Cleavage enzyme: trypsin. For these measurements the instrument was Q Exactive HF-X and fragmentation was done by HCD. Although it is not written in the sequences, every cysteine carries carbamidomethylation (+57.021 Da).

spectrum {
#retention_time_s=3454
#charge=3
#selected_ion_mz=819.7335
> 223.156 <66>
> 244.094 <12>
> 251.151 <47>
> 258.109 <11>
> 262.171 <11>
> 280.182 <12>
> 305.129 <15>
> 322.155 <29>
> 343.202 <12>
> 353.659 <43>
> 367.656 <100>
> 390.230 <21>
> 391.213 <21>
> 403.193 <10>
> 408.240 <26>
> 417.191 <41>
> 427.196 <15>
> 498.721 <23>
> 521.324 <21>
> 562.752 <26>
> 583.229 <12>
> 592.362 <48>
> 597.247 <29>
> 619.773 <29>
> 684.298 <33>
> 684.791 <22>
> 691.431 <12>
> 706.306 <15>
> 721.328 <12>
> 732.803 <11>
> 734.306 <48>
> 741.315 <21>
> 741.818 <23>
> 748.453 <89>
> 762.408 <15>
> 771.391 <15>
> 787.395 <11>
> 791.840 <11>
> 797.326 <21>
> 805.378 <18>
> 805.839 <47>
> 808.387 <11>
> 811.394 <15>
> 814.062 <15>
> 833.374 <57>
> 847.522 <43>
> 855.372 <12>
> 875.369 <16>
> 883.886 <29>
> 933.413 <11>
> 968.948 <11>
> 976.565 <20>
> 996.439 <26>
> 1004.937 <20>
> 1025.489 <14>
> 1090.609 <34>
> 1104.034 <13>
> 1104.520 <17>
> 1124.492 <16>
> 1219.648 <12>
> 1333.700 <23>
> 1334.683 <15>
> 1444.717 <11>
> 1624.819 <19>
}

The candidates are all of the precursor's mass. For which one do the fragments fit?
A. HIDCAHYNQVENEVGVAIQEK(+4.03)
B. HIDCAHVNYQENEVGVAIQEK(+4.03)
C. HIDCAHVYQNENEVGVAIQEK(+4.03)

The answer is C. The b and y ion matches total 24 for A, 27 for B and 31 for C.

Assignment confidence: very strong
Annotation:
mz,ion
280.182,y2
408.240,y3
521.324,y4
592.362,y5
691.431,y6
748.453,y7
847.522,y8
976.565,y9
1090.609,y10
1219.648,y11
1333.700,y12
1624.819,y14
1104.034,y19++
251.151,b2
597.247,b5
734.306,b6
367.656,b6++
833.374,b7
417.191,b7++
996.439,b8
498.721,b8++
1124.492,b9
562.752,b9++
619.773,b10++
684.298,b11++
741.315,b12++
805.839,b13++
855.372,b14++
883.886,b15++
933.413,b16++
1025.489,b18++
262.171,y2-H2O
390.230,y3-H2O
391.213,y3-NH3
1444.717,y13-NH3
732.803,b12-NH3++
797.326,b13-NH3++
875.369,b15-NH3++
223.156,a2
706.306,a6
805.378,a7
814.062,precursor-NH3+++
244.094,int NE
258.109,int QE
741.818,b12++ isotope